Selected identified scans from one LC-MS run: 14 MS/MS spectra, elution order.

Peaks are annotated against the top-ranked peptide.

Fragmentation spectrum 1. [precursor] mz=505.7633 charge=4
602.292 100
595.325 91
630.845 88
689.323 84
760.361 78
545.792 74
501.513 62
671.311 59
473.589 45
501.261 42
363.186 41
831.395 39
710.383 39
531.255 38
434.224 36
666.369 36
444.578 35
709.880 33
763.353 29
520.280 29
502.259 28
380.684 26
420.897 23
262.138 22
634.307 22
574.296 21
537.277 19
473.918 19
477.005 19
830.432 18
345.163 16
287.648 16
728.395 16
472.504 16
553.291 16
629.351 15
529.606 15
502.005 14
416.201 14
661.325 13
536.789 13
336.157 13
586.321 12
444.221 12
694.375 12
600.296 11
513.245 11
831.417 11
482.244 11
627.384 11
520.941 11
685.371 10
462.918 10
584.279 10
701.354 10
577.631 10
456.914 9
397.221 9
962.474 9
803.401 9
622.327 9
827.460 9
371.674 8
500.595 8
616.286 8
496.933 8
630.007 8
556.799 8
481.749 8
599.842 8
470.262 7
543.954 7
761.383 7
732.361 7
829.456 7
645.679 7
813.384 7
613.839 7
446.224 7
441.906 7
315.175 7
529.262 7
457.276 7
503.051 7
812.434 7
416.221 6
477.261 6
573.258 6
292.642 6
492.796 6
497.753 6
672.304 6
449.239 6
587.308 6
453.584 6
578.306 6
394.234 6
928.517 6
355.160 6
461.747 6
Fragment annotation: y2 +KD = 262.138; y3 +T = 363.186; y4 +A = 434.224; y6 +EA = 634.307; y7 +E = 763.353; y8²⁺ +K = 446.224; y9 +A = 962.474; y9²⁺ = 481.749; y10²⁺ +K = 545.792; y11²⁺ +V = 595.325; y11³⁺ = 397.221; y12²⁺ +A = 630.845; y12³⁺ = 420.897; y13²⁺ +A = 666.369; y13³⁺ = 444.578; y14²⁺ +S = 709.880; y14³⁺ = 473.589; b3 +SAR = 315.175; b4 +E = 444.221; b5 +S = 531.255; b6 +A = 602.292; b7 +S = 689.323; b7²⁺ = 345.163; b8 +A = 760.361; b8²⁺ = 380.684; b9 +A = 831.395; b9²⁺ = 416.201; b13²⁺ = 629.351; b14³⁺ +E = 462.918; b16³⁺ +EA = 529.606; b17³⁺ +A = 553.291; y4-H2O = 416.221; y6-H2O = 616.286; y10-H2O²⁺ = 536.789; y10-NH3²⁺ = 537.277; y11-H2O²⁺ = 586.321; y12-NH3²⁺ = 622.327; y14-NH3²⁺ = 701.354; b5-H2O = 513.245; b6-H2O = 584.279; b6-H2O²⁺ = 292.642; b7-H2O = 671.311; b7-NH3 = 672.304; b7-H2O²⁺ = 336.157; b8-H2O²⁺ = 371.674; b9-H2O = 813.384; b12-NH3²⁺ = 556.799; a6 = 574.296; a7 = 661.325; a8 = 732.361; a9 = 803.401; prec-H2O⁴⁺ = 501.261; prec-NH3⁴⁺ = 501.513; KAKE internal = 457.276; y14²⁺ 13C = 710.383
Sequences that fit:
1. SARESASAAVKAKEEAATKD, 99%
Elemental formula: C82H142N26O33

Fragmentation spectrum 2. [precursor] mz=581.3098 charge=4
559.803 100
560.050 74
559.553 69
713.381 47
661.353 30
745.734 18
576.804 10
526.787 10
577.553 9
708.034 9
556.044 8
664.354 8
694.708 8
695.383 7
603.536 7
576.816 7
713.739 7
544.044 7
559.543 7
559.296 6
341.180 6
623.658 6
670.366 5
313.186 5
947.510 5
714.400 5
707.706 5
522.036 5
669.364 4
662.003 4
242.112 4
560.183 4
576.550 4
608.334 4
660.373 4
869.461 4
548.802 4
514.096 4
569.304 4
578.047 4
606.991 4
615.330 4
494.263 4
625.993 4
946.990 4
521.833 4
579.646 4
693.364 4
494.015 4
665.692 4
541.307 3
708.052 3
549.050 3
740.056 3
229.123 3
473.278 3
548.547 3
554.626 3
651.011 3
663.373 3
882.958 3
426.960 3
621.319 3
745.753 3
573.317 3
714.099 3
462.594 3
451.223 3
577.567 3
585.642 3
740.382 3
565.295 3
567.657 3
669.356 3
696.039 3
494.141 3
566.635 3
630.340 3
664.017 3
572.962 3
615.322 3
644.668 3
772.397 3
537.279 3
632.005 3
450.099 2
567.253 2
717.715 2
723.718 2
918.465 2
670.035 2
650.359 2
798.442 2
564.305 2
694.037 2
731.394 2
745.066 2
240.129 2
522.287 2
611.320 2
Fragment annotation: y6 = 661.353; y16³⁺ = 623.658; y19³⁺ +GVL = 713.381; y20³⁺ +P = 745.734; y20⁴⁺ = 559.553; b3 +SPG = 242.112; b4 +V = 341.180; b15³⁺ = 554.626; y7-H2O = 772.397; y8-H2O²⁺ = 451.223; b7-H2O = 608.334; a4 = 313.186; prec-H2O⁴⁺ = 576.804; y20⁴⁺ 13C = 559.803; y20⁴⁺ 13C2 = 560.050
Sequences that fit:
1. SPGVLTAARERKHEEGTEKLN, 90%
Elemental formula: C97H164N32O34

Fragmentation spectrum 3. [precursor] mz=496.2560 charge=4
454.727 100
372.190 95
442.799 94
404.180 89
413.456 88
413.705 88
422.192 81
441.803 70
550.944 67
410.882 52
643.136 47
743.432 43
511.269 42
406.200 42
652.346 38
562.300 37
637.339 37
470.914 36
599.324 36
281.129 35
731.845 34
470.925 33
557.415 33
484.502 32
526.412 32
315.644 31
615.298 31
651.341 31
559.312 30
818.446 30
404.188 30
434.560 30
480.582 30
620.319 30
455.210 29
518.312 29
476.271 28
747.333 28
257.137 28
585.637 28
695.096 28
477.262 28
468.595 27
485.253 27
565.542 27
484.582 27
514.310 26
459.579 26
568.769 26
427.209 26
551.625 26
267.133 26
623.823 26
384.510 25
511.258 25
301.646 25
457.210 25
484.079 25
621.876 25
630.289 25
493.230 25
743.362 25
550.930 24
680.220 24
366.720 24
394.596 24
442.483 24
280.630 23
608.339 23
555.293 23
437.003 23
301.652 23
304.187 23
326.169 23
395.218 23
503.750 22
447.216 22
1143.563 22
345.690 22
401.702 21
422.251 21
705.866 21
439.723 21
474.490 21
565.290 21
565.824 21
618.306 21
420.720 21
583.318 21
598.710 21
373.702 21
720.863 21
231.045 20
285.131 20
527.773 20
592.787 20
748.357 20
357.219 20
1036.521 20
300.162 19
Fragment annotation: y4 = 447.216; y11²⁺ = 620.319; b2 +HF = 285.131; b3 +H = 422.192; b5 +HA = 630.289; b5²⁺ = 315.644; b6 +L = 743.362; b6²⁺ = 372.190; b7²⁺ +P = 420.720; b11²⁺ = 651.341; b11³⁺ = 434.560; b14³⁺ +HPD = 550.944; b3-H2O = 404.180; a2 = 257.137
Sequences that fit:
1. HFHHALPPARHHPDLEA, 98%
Elemental formula: C90H128N30O22

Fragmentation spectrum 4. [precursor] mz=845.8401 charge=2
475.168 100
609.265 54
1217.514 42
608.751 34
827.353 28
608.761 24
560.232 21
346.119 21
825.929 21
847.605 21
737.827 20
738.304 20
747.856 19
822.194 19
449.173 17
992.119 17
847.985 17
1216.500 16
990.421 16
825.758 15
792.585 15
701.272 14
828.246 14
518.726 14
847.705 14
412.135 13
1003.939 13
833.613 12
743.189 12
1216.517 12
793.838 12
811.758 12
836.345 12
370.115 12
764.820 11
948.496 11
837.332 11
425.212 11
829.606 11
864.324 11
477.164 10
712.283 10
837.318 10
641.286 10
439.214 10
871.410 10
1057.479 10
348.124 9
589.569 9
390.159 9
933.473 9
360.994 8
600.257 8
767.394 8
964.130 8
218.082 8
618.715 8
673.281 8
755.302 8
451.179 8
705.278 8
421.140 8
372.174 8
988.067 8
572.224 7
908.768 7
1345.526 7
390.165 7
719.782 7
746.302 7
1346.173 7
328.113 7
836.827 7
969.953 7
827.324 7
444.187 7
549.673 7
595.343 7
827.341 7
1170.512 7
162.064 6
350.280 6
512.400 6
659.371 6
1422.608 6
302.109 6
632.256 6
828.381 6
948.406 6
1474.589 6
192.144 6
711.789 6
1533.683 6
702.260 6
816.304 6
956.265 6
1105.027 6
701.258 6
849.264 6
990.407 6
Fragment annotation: y3 +RSY = 425.212; y5 +ES = 641.286; y7 +GE = 827.353; y8 +Y = 990.421; y9²⁺ +E = 560.232; y10 +P = 1216.517; y10²⁺ = 608.761; y11²⁺ +E = 673.281; y12 +E = 1474.589; b3 +SEE = 346.119; b4 +E = 475.168; b5 +P = 572.224; b6 +E = 701.258; b7 +Y = 864.324; b12²⁺ = 711.789; b13²⁺ +S = 755.302; y10-NH3²⁺ = 600.257; b3-H2O = 328.113; b13-H2O²⁺ = 746.302; prec-H2O²⁺ = 836.827; prec-NH3²⁺ = 837.332; PEY internal = 390.165
Sequences that fit:
1. SEEEPEYGEESRSY, 99%
Elemental formula: C70H99N17O32

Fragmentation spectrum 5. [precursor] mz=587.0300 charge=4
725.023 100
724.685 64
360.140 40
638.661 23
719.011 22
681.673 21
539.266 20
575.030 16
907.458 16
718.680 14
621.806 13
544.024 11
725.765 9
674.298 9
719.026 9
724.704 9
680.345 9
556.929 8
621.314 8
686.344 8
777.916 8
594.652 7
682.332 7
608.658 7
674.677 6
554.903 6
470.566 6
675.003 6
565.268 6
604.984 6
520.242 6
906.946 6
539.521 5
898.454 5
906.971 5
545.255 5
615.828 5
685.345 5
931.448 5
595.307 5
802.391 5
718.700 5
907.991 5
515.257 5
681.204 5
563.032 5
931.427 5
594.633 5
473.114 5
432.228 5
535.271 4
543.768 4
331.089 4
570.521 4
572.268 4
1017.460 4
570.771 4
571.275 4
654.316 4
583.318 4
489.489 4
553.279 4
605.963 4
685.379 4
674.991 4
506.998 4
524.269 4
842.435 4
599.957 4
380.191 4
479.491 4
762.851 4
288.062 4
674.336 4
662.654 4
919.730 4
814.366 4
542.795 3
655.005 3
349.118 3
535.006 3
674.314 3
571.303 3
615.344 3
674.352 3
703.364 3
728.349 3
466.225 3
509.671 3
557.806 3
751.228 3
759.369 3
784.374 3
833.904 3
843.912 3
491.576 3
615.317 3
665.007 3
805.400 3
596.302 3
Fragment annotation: y3 +PED = 360.140; y5 +GK = 545.255; y6 +E = 674.298; y7 +K = 802.391; y8 +E = 931.427; y8²⁺ = 466.225; y11²⁺ +GKL = 615.317; y13³⁺ +NE = 491.576; y17³⁺ = 638.661; y18³⁺ +E = 681.673; y19³⁺ +E = 724.685; y19⁴⁺ = 543.768; b17³⁺ = 662.654; y7-H2O = 784.374; y13-NH3²⁺ = 728.349; y19³⁺ 13C = 725.023
Sequences that fit:
1. [Acetyl]-MEEVRGENEGKLEKEGKPED, 99%
Elemental formula: C96H157N27O39S

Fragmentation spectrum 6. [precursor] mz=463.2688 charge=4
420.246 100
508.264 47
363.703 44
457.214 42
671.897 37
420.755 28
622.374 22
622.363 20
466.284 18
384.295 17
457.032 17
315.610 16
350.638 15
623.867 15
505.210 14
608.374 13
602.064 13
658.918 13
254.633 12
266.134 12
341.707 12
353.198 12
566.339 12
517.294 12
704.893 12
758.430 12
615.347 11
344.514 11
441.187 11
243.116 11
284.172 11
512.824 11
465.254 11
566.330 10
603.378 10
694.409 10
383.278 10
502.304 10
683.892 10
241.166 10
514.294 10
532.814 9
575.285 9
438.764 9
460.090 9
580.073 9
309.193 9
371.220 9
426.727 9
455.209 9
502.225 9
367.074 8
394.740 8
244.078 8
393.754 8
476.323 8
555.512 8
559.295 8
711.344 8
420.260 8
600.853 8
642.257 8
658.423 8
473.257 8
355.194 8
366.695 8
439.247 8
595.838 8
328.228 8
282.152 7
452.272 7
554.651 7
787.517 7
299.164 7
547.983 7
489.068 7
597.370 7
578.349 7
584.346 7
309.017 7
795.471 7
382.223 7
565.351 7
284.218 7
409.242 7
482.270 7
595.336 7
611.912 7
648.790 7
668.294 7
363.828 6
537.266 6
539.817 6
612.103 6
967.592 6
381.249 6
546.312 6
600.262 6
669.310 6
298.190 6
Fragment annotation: y2 +KH = 284.172; y4 +HS = 508.264; y4²⁺ = 254.633; y7²⁺ +PLV = 409.242; y14³⁺ = 546.312; b4 = 457.214; b6²⁺ +IR = 363.703; b7²⁺ +I = 420.246; b9²⁺ +PP = 517.294; b11²⁺ +PL = 622.363; b12²⁺ +V = 671.897; y3-H2O = 353.198; b6-NH3²⁺ = 355.194; IRI internal = 383.278
Sequences that fit:
1. RGQDIRIPPPLVHSKH, 99%
Elemental formula: C82H136N28O21

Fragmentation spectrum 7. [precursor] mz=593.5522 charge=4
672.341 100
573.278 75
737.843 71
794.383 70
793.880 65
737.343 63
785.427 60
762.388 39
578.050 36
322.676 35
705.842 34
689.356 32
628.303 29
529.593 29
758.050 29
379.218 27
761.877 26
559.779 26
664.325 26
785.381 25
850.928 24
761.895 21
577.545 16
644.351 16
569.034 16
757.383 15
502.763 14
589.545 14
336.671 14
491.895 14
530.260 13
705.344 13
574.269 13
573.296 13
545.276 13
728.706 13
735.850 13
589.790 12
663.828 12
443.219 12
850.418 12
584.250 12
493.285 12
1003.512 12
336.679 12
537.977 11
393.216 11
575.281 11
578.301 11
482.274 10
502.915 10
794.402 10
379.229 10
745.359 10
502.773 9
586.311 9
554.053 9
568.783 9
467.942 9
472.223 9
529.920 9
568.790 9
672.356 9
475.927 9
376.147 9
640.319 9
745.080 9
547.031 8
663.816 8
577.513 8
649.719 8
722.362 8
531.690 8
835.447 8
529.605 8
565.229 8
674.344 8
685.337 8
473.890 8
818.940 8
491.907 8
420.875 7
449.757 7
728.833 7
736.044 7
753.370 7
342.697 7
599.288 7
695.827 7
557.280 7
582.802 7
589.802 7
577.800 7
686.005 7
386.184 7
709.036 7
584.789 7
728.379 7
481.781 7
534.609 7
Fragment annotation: y5 = 689.356; y8 +GKE = 1003.512; y9²⁺ +D = 559.779; y10²⁺ +H = 628.303; y11²⁺ +A = 663.816; y12²⁺ +M[Oxidation] = 737.343; y12³⁺ = 491.895; y13²⁺ +L = 793.880; y13³⁺ = 529.593; y14²⁺ +I = 850.418; y18³⁺ = 728.379; y19³⁺ +S = 757.383; b5 = 573.278; b6 +V = 672.341; b6²⁺ = 336.671; b7 +I = 785.427; b7²⁺ = 393.216; b8²⁺ +L = 449.757; y12-CH4SO²⁺ = 705.344; y12-NH3²⁺ = 728.833; y13-CH4SO²⁺ = 761.877; y13-NH3²⁺ = 785.381; a5 = 545.276; a6 = 644.351; prec-CH4SO⁴⁺ = 577.545; SNRN internal = 472.223; prec-CH4SO⁴⁺ 13C = 577.800; y12²⁺ 13C = 737.843; y13²⁺ 13C = 794.383
Sequences that fit:
1. TSNRNVILM[Oxidation]AHDGKEHRFMV, 99%
Elemental formula: C100H163N33O30S2

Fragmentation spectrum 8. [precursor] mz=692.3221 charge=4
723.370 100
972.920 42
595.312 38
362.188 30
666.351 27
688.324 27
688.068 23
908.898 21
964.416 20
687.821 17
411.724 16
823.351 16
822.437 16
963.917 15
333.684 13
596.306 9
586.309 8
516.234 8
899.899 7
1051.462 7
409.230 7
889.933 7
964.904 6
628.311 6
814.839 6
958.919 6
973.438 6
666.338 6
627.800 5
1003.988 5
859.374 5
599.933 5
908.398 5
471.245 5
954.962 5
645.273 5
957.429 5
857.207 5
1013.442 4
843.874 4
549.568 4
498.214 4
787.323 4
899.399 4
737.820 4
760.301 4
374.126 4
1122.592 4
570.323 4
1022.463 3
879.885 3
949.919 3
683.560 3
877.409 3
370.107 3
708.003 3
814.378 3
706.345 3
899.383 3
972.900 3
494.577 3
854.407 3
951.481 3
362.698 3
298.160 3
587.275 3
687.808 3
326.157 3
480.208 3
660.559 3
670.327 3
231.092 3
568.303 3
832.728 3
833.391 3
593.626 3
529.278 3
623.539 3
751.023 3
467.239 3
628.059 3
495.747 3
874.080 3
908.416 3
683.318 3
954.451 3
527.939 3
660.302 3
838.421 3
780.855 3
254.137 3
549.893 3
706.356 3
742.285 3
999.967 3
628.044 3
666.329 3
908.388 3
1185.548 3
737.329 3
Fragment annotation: y3 +RPH = 409.230; y4 +W = 595.312; y4²⁺ = 298.160; y5 +A = 666.351; y5²⁺ = 333.684; y6 +G = 723.370; y6²⁺ = 362.188; y7 +V = 822.437; y7²⁺ = 411.724; y8 +E = 951.481; y15²⁺ = 854.407; y16²⁺ +A = 889.933; y16³⁺ = 593.626; y17²⁺ +E = 954.451; y18²⁺ +V = 1003.988; y19³⁺ +D = 708.003; y20³⁺ +E = 751.023; y22⁴⁺ +KE = 627.800; b4 = 516.234; b5 +E = 645.273; b6 +D = 760.301; b7 +V = 859.374; b12²⁺ = 737.329; b14²⁺ +GD = 823.351; b15²⁺ +L = 879.885; b16²⁺ +G = 908.398; b17²⁺ +E = 972.920; b18²⁺ +V = 1022.463; y6-NH3 = 706.345; y8-H2O²⁺ = 467.239; y9-H2O²⁺ = 495.747; b4-H2O = 498.214; b6-H2O = 742.285; b14-NH3²⁺ = 814.839; b16-H2O²⁺ = 899.399; b16-NH3²⁺ = 899.899; b17-H2O²⁺ = 963.917; b17-NH3²⁺ = 964.416; b18-H2O²⁺ = 1013.442; prec-H2O⁴⁺ = 687.821; prec-NH3⁴⁺ = 688.068; GAWR internal = 471.245; prec-NH3⁴⁺ 13C = 688.324
Sequences that fit:
1. EEKEEDVEAEERGDLGEVGAWRPH, 99%
Elemental formula: C116H176N34O45

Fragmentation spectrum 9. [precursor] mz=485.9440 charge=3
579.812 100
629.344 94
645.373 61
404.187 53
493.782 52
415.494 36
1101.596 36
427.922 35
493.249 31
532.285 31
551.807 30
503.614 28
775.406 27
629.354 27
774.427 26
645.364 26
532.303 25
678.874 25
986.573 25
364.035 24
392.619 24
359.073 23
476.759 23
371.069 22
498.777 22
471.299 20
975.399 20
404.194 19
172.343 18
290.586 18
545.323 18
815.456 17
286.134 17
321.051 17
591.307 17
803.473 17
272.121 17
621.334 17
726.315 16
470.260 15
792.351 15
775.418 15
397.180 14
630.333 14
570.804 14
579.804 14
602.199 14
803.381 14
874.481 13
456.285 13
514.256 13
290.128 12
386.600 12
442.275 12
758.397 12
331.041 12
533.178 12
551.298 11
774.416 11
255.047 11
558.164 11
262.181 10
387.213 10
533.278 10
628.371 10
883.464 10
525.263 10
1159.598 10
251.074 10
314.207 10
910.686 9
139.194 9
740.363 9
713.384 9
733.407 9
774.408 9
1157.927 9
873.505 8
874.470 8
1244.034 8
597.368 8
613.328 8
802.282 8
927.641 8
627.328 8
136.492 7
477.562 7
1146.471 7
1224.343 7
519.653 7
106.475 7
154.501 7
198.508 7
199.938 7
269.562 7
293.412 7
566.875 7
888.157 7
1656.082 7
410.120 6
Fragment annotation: y4 = 404.187; y5 +K = 532.285; y6 +I = 645.364; y7 +E = 774.408; y9 +LV = 986.573; y9²⁺ = 493.782; y10 +D = 1101.596; y10²⁺ = 551.298; y11²⁺ +G = 579.812; y12²⁺ +V = 629.344; y13²⁺ +V = 678.874; b5 = 470.260; y11-H2O²⁺ = 570.804
Sequences that fit:
1. VVVGDLVEIKGGDR, 99%
Elemental formula: C63H110N18O21

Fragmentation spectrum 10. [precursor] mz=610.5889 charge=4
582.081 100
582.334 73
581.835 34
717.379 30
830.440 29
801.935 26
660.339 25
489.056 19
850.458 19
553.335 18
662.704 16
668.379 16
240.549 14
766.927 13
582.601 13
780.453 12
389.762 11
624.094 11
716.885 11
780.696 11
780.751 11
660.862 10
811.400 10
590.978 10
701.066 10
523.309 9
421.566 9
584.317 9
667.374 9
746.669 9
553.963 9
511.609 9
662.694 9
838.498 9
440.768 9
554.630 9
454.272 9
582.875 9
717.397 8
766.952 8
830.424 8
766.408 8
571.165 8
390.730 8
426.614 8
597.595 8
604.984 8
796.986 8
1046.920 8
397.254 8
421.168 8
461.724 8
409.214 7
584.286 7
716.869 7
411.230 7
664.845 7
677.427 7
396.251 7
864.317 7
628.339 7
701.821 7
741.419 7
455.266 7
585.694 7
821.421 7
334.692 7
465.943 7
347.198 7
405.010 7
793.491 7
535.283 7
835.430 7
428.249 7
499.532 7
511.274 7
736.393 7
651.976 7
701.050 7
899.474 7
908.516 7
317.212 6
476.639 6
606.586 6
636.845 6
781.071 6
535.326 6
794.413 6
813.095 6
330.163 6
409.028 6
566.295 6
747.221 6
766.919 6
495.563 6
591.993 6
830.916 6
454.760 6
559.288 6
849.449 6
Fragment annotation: y8²⁺ = 566.295; y10²⁺ +ST = 660.339; y11²⁺ +L = 716.885; y12²⁺ +V = 766.408; y12³⁺ = 511.274; y13²⁺ +A = 801.935; y14²⁺ +G = 830.440; y14³⁺ = 553.963; y17³⁺ +VNI = 662.694; b4 = 454.272; b5 +V = 553.335; b6 +N = 667.374; b7 +I = 780.453; b7²⁺ = 390.730; b9 +GA = 908.516; b9²⁺ = 454.760; b15²⁺ = 796.986; y14-H2O²⁺ = 821.421; b5-H2O = 535.326; b9²⁺ 13C = 455.266; y12³⁺ 13C = 511.609
Sequences that fit:
1. DPKIVNIGAVLSTRKHEQMFR, 99%
Elemental formula: C107H179N33O30S

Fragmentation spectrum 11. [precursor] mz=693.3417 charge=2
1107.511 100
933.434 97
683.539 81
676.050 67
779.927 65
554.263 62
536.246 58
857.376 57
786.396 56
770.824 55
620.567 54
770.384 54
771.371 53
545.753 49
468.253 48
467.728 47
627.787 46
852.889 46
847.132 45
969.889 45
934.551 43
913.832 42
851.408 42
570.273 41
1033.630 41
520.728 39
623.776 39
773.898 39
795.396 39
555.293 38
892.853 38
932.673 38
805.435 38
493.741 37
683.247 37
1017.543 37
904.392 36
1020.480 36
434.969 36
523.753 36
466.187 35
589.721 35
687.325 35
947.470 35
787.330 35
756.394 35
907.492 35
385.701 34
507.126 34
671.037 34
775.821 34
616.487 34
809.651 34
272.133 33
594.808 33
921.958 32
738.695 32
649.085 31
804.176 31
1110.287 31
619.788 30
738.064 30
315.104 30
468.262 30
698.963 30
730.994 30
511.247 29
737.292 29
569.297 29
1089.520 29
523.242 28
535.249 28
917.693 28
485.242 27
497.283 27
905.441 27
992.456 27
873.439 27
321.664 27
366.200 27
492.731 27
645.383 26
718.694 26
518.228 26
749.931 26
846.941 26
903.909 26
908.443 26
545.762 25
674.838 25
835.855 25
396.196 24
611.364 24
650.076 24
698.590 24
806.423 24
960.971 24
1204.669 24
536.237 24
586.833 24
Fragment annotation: y3 +SFL = 366.200; b2 +RD = 272.133; b4 +PV = 468.253; b5 +S = 555.293; b6²⁺ +S = 321.664; b7 +Q = 770.384; b7²⁺ = 385.701; b8 +Y = 933.434; b9 +S = 1020.480; b10 +S = 1107.511; b10²⁺ = 554.263; b11²⁺ +F = 627.787; b10-NH3²⁺ = 545.753
Sequences that fit:
1. RDPVSSQYSSFL, 99%
Elemental formula: C61H92N16O21

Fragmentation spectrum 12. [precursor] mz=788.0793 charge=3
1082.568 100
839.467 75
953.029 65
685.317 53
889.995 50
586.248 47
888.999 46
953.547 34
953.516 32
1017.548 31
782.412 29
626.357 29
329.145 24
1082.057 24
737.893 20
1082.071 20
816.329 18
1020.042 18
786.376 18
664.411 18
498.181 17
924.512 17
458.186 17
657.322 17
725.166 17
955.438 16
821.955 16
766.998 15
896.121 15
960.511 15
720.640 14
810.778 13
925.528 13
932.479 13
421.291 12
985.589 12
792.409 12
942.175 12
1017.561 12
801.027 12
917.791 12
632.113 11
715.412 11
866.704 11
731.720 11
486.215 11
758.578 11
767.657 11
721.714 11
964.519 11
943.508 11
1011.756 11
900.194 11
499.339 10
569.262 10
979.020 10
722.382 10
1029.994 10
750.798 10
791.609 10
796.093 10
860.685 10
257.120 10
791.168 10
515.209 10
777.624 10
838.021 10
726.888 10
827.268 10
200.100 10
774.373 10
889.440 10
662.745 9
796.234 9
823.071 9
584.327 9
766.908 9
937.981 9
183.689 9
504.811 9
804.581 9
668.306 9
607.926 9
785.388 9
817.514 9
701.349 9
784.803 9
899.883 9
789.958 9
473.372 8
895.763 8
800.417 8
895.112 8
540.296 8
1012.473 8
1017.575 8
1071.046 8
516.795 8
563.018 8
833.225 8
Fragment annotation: y11²⁺ = 626.357; y15²⁺ = 839.467; y16²⁺ +V = 888.999; y17²⁺ +A = 924.512; y18²⁺ +G = 953.029; y19²⁺ +E = 1017.548; y20²⁺ +E = 1082.071; y20³⁺ = 721.714; b2 +AQ = 200.100; b3 +E = 329.145; b4 +E = 458.186; b5 +G = 515.209; b6 +A = 586.248; b7 +V = 685.317; b5-NH3 = 498.181; a7 = 657.322; prec-NH3³⁺ = 782.412
Sequences that fit:
1. AQEEGAVTPDLPGLEKVQVRPE, 90%
Elemental formula: C102H168N28O36

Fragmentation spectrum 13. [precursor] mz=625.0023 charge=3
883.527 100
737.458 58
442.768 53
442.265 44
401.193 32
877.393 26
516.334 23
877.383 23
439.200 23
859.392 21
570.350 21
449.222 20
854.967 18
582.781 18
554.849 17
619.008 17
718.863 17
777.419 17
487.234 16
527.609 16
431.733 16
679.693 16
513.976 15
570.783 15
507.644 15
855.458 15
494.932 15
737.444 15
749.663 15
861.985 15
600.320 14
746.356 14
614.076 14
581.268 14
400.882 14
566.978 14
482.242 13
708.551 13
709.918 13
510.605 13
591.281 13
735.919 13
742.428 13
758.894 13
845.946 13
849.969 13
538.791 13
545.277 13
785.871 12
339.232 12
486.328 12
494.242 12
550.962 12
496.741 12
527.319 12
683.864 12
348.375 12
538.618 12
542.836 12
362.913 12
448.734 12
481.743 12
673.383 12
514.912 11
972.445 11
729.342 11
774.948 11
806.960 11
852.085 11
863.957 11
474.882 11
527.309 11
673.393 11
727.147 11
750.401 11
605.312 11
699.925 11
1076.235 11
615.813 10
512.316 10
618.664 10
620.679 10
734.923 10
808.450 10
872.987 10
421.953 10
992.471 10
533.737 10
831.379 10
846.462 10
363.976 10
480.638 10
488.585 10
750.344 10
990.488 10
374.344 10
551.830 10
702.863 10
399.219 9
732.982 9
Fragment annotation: y6 = 673.393; y8 +PL = 883.527; y8²⁺ = 442.265; y13²⁺ = 742.428; y14²⁺ +E = 806.960; b6 = 746.356; b7 +M = 877.393; b7²⁺ = 439.200; b8 +I = 990.488; b13²⁺ = 758.894; b15²⁺ +PL = 863.957; b7-H2O = 859.392; b8-H2O = 972.445; b8-NH3²⁺ = 487.234; b15-H2O²⁺ = 854.967; b15-NH3²⁺ = 855.458; prec-H2O³⁺ = 619.008; PLKTS internal = 527.319
Sequences that fit:
1. EMESRIMIPLKTSPLQ, 99%
Elemental formula: C81H141N21O25S2

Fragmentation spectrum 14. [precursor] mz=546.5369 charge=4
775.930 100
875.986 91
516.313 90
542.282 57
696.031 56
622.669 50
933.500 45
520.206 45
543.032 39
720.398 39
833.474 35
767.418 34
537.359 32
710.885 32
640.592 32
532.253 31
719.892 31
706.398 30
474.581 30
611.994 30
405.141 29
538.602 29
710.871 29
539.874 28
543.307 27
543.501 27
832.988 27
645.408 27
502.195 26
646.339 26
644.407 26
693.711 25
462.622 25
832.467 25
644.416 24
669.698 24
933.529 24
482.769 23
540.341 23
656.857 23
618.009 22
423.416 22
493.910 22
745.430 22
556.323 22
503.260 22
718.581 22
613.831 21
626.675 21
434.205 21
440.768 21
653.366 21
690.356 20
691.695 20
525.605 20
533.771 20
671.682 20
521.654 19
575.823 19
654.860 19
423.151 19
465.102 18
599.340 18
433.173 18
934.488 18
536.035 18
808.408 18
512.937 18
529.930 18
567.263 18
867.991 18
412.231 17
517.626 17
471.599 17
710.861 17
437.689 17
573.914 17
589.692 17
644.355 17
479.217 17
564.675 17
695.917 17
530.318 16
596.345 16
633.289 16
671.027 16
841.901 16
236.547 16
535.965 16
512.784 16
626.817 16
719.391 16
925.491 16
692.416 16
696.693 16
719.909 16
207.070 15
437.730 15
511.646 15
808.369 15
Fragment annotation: y4 = 516.313; y5 +K = 644.407; y11²⁺ = 719.391; y12²⁺ +I = 775.930; y12³⁺ = 517.626; y13²⁺ +I = 832.467; y14²⁺ +S = 875.986; y15²⁺ +D = 933.500; y15³⁺ = 622.669; y17³⁺ +GY = 696.031; b4 = 433.173; b5 +S = 520.206; b6 +I = 633.289; b16³⁺ = 646.339; y11-NH3²⁺ = 710.871; y12-NH3²⁺ = 767.418; b5-H2O = 502.195; prec-NH3⁴⁺ = 542.282; GYDS internal = 423.151; YDSI internal = 479.217
Sequences that fit:
1. PGYDSIIYRMTNQKIRID, 99%
Elemental formula: C96H155N27O29S

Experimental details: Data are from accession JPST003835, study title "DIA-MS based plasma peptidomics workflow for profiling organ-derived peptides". Origin (species): Mus musculus. The sample: material: hippocampus; extract: endogenous peptide extract. The spectra come from peptides that were not subjected to protease digestion. The spectra were recorded on timsTOF HT.